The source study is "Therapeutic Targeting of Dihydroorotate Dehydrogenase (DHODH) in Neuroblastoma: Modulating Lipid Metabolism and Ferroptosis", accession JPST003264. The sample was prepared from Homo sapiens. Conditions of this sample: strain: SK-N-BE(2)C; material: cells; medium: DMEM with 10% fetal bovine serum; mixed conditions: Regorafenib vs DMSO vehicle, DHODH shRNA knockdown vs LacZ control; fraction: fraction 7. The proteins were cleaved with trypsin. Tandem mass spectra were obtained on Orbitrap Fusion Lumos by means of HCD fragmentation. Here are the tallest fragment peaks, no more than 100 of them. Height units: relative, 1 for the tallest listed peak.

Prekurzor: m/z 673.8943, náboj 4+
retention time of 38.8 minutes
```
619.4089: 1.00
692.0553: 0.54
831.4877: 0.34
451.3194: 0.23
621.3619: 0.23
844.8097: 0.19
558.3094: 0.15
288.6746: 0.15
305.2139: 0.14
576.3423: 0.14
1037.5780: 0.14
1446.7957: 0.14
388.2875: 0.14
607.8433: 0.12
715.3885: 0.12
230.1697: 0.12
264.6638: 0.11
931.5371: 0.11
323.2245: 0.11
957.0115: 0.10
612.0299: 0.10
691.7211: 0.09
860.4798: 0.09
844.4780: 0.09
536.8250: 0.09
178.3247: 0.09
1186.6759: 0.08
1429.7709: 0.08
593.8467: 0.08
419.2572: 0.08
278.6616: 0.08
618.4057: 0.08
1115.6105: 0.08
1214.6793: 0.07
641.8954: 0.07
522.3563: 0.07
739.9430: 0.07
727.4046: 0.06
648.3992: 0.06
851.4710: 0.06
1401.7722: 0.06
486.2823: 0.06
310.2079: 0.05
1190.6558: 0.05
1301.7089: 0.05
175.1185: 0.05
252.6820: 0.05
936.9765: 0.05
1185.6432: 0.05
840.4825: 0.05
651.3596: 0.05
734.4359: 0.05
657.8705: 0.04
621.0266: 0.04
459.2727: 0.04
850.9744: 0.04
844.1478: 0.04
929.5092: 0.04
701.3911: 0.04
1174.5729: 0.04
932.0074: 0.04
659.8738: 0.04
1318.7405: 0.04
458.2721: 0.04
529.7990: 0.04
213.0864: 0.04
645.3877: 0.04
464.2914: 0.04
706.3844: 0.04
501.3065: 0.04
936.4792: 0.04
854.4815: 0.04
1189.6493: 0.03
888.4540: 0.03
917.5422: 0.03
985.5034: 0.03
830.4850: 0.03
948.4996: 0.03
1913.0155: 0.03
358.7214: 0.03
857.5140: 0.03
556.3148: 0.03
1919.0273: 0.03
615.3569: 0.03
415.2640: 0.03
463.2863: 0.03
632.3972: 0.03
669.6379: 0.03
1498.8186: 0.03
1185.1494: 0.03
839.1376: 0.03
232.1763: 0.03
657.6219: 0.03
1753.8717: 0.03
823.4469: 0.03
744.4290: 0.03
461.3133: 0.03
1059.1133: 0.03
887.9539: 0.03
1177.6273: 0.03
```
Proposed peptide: [+304.2071]-RDPALNSGVSQK[+304.2071]PDPAK[+304.2071] (confidence 0.99)
Theoretical neutral mass: 2691.5489 Da | Error: -0.3 ppm | Intensity explained: 56% | Cleavages seen: 15 of 16 | Taxon: Homo sapiens | Measured neutral mass: 2691.548 Da | Order not shown by the fragments: P3-A4
Ion assignments: int DP 213.0864; b2 2+ 288.6746; tag ion 305.2139; y3 2+ 310.2079; y1 451.3194; b1 461.3133; b6 2+ 486.2823; y2 522.3563; b7 2+ 529.7990; b8 2+ 558.3094; b2 576.3423; b9 2+ 607.8433; y3 619.4089; b12 3+ 621.3619; y6 2+ 632.3972; int K[+304.2071]PD 645.3877; int SQK[+304.2071] 648.3992; b10 2+ 651.3596; precursor-NH3 4+ 669.6379; b14 3+ 692.0553; b11-H2O 2+ 706.3844; b11 2+ 715.3885; b4-NH3 727.4046; y4 734.4359; y8 2+ 739.9430; b4 744.4290; y5 831.4877; b5-NH3 840.4825; b5 857.5140; b12 2+ 931.5371; b14 2+ 1037.5780; y15 2+ 1059.1133; b8 1115.6105; b9 1214.6793; b10 1301.7089; a11 1401.7722; b11 1429.7709